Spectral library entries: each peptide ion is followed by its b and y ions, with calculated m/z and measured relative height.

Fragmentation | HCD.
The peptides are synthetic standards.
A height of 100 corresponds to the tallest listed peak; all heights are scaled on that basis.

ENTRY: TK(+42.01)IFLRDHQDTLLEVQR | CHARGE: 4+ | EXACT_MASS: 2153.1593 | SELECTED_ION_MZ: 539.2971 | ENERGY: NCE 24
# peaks
- 175.119   6 <y1>
- 201.627   2 <y3++>
- 272.160   3 <b2>
- 303.178   14 <y2>
- 322.690   17 <y5++>
- 402.246   39 <y3>
- 432.895   16 <b10+++>
- 466.577   35 <b11+++>
- 504.272   7 <b12+++>
- 527.296   2 <b8++>
- 531.289   86 <y4>
- 584.981   6 <b14+++>
- 590.648   2 <y14+++>
- 591.325   7 <b9++>
- 628.343   12 <y15+++>
- 644.373   51 <y5>
- 648.838   14 <b10++>
- 699.362   81 <b11++>
- 755.904   100 <b12++>
- 757.457   9 <y6>
- 812.446   24 <b13++>
- 876.968   13 <b14++>

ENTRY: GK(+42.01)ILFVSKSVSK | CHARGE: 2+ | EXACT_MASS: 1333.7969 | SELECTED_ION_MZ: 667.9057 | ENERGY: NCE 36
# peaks
- 147.113   9 <y1>
- 228.134   100 <b2>
- 234.145   9 <y2>
- 333.213   2 <y3>
- 341.218   36 <b3>
- 420.245   10 <y4>
- 441.258   4 <y8++>
- 454.302   3 <b4>
- 497.800   2 <y9++>
- 548.340   6 <y5>
- 601.371   2 <b5>
- 635.372   22 <y6>
- 734.441   14 <y7>
- 881.509   24 <y8>
- 994.593   26 <y9>
- 1107.677   11 <y10>

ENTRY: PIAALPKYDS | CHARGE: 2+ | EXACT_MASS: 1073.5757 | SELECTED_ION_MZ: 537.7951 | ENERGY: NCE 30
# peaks
- 106.050   8 <y1>
- 211.144   61 <b2>
- 221.077   4 <y2>
- 282.181   29 <b3>
- 353.218   32 <b4>
- 384.140   3 <y3>
- 427.760   4 <b8++>
- 466.302   14 <b5>
- 485.274   6 <b9++>
- 512.235   4 <y4>
- 609.288   100 <y5>
- 691.450   2 <b7>
- 722.372   18 <y6>
- 793.409   16 <y7>
- 854.513   2 <b8>
- 864.446   68 <y8>
- 969.540   1 <b9>
- 977.530   11 <y9>

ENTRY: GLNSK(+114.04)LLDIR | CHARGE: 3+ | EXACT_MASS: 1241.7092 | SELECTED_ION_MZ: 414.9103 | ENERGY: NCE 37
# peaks
- 171.113   9 <b2>
- 175.119   19 <y1>
- 285.156   2 <b3>
- 288.203   100 <y2>
- 372.188   1 <b4>
- 403.230   20 <y3>
- 516.314   17 <y4>
- 629.398   23 <y5>
- 871.536   2 <y6>
- 958.568   1 <y7>

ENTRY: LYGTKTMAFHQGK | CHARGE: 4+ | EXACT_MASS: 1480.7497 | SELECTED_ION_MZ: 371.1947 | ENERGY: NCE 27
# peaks
- 147.113   41 <y1>
- 204.134   20 <y2>
- 235.130   34 <y4++>
- 308.664   21 <y5++>
- 332.193   39 <y3>
- 344.182   37 <y6++>
- 383.534   19 <y10+++>
- 402.541   100 <y11+++>
- 409.703   15 <y7++>
- 456.896   77 <y12+++>
- 460.226   32 <y8++>
- 469.252   82 <y4>
- 524.274   42 <y9++>
- 563.319   11 <b5>
- 574.798   15 <y10++>
- 603.308   61 <y11++>
- 616.320   47 <y5>
- 687.357   60 <y6>
- 818.398   20 <y7>
- 919.445   46 <y8>

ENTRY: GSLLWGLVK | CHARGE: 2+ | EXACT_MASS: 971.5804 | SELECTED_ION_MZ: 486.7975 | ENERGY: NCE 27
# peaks
- 145.061   8 <b2>
- 147.113   9 <y1>
- 246.181   8 <y2>
- 258.145   24 <b3>
- 358.229   3 <y6++>
- 359.265   2 <y3>
- 371.229   9 <b4>
- 414.771   10 <y7++>
- 416.287   25 <y4>
- 458.287   2 <y8++>
- 557.308   2 <b5>
- 602.366   100 <y5>
- 715.450   81 <y6>
- 727.414   1 <b7>
- 828.534   19 <y7>

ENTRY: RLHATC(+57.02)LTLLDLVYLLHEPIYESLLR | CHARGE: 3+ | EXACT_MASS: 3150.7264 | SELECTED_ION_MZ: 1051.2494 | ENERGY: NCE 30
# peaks
- 175.119   9 <y1>
- 477.253   9 <b8++>
- 488.319   9 <y4>
- 533.795   9 <b9++>
- 590.337   9 <b10++>
- 628.835   26 <y10++>
- 647.850   100 <b11++>
- 685.377   9 <y11++>
- 704.392   61 <b12++>
- 741.919   9 <y12++>
- 753.927   57 <b13++>
- 823.451   9 <y13++>
- 835.458   43 <b14++>
- 892.000   26 <b15++>
- 929.527   9 <y15++>
- 948.542   13 <b16++>
- 990.562   100 <y8>
- 1017.072   17 <b17++>
- 1066.583   4 <b9>
- 1081.593   43 <b18++>
- 1119.604   48 <y9>
- 1256.663   61 <y10>
- 1294.694   13 <b11>
- 1369.747   22 <y11>
- 1482.832   9 <y12>
- 1506.846   9 <b13>
- 1645.895   9 <y13>

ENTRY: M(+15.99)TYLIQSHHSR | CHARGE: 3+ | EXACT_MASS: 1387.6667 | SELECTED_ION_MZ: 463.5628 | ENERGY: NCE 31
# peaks
- 175.119   10 <y1>
- 200.109   5 <y3++>
- 249.090   25 <b2>
- 262.151   18 <y2>
- 268.638   8 <y4++>
- 312.154   14 <y5++>
- 376.183   31 <y6++>
- 399.210   36 <y3>
- 412.154   6 <b3>
- 432.725   98 <y7++>
- 489.267   100 <y8++>
- 525.238   1 <b4>
- 536.269   25 <y4>
- 570.799   76 <y9++>
- 621.323   20 <y10++>
- 623.301   58 <y5>
- 751.359   66 <y6>
- 864.443   35 <y7>
- 977.528   9 <y8>

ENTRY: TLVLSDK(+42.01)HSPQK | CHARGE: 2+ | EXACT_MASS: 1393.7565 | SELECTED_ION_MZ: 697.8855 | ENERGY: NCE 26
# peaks
- 147.113   8 <y1>
- 215.139   93 <b2>
- 275.171   2 <y2>
- 314.207   68 <b3>
- 372.224   27 <y3>
- 427.292   9 <b4>
- 459.256   28 <y4>
- 484.743   13 <y8++>
- 514.324   2 <b5>
- 541.285   57 <y9++>
- 590.820   100 <y10++>
- 596.315   14 <y5>
- 624.833   3 <b11++>
- 629.350   3 <b6>
- 647.362   11 <y11++>
- 766.421   17 <y6>
- 799.456   2 <b7>
- 881.448   20 <y7>
- 936.515   15 <b8>
- 968.480   93 <y8>
- 1023.547   18 <b9>
- 1081.564   79 <y9>
- 1180.632   41 <y10>
- 1248.658   8 <b11>

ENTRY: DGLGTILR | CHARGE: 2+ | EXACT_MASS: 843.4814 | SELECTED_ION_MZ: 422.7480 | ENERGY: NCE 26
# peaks
- 173.056   7 <b2>
- 175.119   5 <y1>
- 286.140   6 <b3>
- 288.203   5 <y2>
- 336.724   2 <y6++>
- 343.161   2 <b4>
- 401.287   8 <y3>
- 502.335   13 <y4>
- 559.356   100 <y5>
- 672.440   6 <y6>

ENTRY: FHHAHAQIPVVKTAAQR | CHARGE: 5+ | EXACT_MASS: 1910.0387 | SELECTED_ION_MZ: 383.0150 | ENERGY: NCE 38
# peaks
- 175.119   42 <y1>
- 285.135   63 <b2>
- 303.178   17 <y2>
- 315.648   31 <b5++>
- 337.701   7 <y6++>
- 351.167   24 <b6++>
- 374.215   18 <y3>
- 387.235   2 <y7++>
- 415.196   32 <b7++>
- 422.194   16 <b3>
- 436.769   3 <y8++>
- 445.252   34 <y4>
- 493.231   14 <b4>
- 546.299   100 <y5>
- 630.290   10 <b5>
- 674.394   47 <y6>
- 701.327   17 <b6>
- 773.463   38 <y7>
- 829.385   7 <b7>
- 872.531   8 <y8>